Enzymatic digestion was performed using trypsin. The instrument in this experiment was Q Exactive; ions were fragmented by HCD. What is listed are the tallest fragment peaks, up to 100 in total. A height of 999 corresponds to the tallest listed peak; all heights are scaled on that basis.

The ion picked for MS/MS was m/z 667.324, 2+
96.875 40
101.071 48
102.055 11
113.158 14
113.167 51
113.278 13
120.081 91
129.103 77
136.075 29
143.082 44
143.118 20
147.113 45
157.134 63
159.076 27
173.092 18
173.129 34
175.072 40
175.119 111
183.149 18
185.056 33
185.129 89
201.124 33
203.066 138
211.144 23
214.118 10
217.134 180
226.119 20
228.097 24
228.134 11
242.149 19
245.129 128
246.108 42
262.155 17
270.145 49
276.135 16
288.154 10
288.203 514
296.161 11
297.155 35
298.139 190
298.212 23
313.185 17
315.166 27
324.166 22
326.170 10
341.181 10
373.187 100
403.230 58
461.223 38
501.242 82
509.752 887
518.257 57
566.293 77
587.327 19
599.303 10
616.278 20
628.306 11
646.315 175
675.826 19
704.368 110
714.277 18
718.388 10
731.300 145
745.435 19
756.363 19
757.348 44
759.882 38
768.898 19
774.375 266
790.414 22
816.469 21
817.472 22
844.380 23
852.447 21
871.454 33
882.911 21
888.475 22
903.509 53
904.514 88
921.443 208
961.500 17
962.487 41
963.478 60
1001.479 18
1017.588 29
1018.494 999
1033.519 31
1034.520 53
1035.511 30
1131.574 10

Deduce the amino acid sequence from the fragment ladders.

The 2+ precursor at m/z 667.324 corresponds to a neutral mass of 1332.633 Da.

y series (read from the C-terminus; start 19.018, water plus a proton):
y1 175.119: +156.101 = R
y2 288.203: +113.084 = L/I
y3 403.230: +115.027 = D
y4 518.257: +115.027 = D
y5 646.315: +128.058 = Q
y6 774.375: +128.060 = Q
y7 921.443: +147.068 = F
y8 1018.494: +97.051 = P
y9 1131.574: +113.080 = L/I
MH+ - last y ion: 202.07 = possibly A + M, or D + S (order not shown)

Partial sequence: [202.07]LPFQQDDLR. L = Leu or Ile.

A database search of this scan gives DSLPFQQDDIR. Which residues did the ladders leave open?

DS weighs 202.059, for the gap of 202.07.
Calculated mass 1332.631 Da; observed 1332.633 Da.

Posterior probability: 99%
Fragment assignments:
175.12  y1
288.20  y2
403.23  y3
518.26  y4
646.32  y5
774.38  y6
921.44  y7
461.22  y7²⁺
1018.49  y8
509.75  y8²⁺
1131.57  y9
566.29  y9²⁺
203.07  b2
628.31  y5-H2O
756.36  y6-H2O
757.35  y6-NH3
501.24  y8-NH3²⁺
185.06  b2-H2O
298.14  b3-H2O
175.07  a2
288.15  a3
173.13  internal-SL-CO
183.15  internal-LP-CO
201.12  internal-SL
211.14  internal-LP
217.13  internal-PF-CO
245.13  internal-PF
276.14  internal-FQ
373.19  internal-PFQ
731.30  internal-PFQQDD
101.07  imm. Q
120.08  imm. F